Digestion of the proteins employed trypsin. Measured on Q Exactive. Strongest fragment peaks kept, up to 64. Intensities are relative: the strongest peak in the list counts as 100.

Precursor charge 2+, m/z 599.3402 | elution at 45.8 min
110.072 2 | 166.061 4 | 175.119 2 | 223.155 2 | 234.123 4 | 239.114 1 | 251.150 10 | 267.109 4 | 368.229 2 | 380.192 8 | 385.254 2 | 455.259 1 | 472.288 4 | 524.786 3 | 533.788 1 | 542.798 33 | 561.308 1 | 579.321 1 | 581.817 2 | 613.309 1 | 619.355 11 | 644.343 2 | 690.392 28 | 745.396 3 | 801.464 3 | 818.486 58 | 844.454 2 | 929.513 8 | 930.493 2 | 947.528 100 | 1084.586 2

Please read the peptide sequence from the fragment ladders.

Taking the precursor at m/z 599.3402 with its charge of 2+, we get a neutral mass of 1196.666 Da.

Beginning at water plus a proton (19.018), read the y ions from the C-terminus:
y1 175.119: +156.101 = R
y3 385.254: +210.135 = a gap that may be L/I + P (this step gives no order)
y4 472.288: +87.034 = S
y5 619.355: +147.067 = F
y6 690.392: +71.037 = A
y7 818.486: +128.094 = K
y8 947.528: +129.042 = E
y9 1084.586: +137.058 = H
Remaining mass between the last y ion and MH+: 113.09 = L/I

Series: b; read from: N-terminus; start: a proton (1.007):
b2 251.150: +250.143 = a gap that may be H + L/I (this step gives no order)
b3 380.192: +129.042 = E
b5 579.321: +199.129 = a gap that may be A + K (this step gives no order)

These singly charged ions give only part of the sequence: LHEKAFS[210.135 Da]R. L is written for L/I.

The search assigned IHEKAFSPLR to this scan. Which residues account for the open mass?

Gap 210.135 -> PL (210.137)
Its calculated mass is 1196.667 Da, and the precursor gives 1196.666.

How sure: 0.99
Matched peaks: 110.072 imm H; 175.119 y1; 223.155 a2; 239.114 HE-CO internal; 251.150 b2; 267.109 HE internal; 368.229 y3-NH3; 380.192 b3; 385.254 y3; 455.259 y4-NH3; 472.288 y4; 533.788 y9-H2O++; 542.798 y9++; 561.308 b5-H2O; 579.321 b5; 619.355 y5; 690.392 y6; 801.464 y7-NH3; 818.486 y7; 929.513 y8-H2O; 947.528 y8; 1084.586 y9